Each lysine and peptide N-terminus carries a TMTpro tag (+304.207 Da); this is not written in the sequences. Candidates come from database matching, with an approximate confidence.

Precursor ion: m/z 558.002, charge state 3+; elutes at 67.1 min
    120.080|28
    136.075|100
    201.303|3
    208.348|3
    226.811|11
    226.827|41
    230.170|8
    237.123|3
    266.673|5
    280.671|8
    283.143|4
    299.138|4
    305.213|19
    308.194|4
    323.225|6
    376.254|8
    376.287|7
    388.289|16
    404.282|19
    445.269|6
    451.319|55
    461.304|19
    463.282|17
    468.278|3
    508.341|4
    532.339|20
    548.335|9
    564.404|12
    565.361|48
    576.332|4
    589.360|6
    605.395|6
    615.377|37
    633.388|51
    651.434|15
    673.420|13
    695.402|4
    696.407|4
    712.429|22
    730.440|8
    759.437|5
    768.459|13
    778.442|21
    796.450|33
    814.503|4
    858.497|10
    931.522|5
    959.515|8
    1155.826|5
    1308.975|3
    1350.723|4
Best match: ASPLGQYSLK
Est. probability: 99%
Close rivals: none
Molecular formula: C64[13C]14H128N14[15N]4O21
Theoretical neutral mass: 1670.9853 Da
Matched intensity: 40%
Bonds covered: 8 of 9
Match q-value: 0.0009
Organism: Bdellovibrio bacteriovorus
Order taken from the database: P3-L4
Fragment ions:
mz,ion
136.075,immonium Y
305.213,intact tag
376.254,b1
445.269,b2-H2O
451.319,y1
463.282,b2
532.339,a3
564.404,y2
651.434,y3
673.420,b4
712.429,b5-H2O
730.440,b5
814.503,y4
858.497,b6

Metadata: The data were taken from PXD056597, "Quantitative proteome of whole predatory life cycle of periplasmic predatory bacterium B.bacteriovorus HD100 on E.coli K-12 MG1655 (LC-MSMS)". organism=Bdellovibrio bacteriovorus HD100. The sample: strain: HD100 and K-12 MG1655; material: cell pellet; genotype: wild type; medium: Ca/HEPES buffer. Digestion was done with trypsin. Acquisition was done on Orbitrap Fusion Lumos.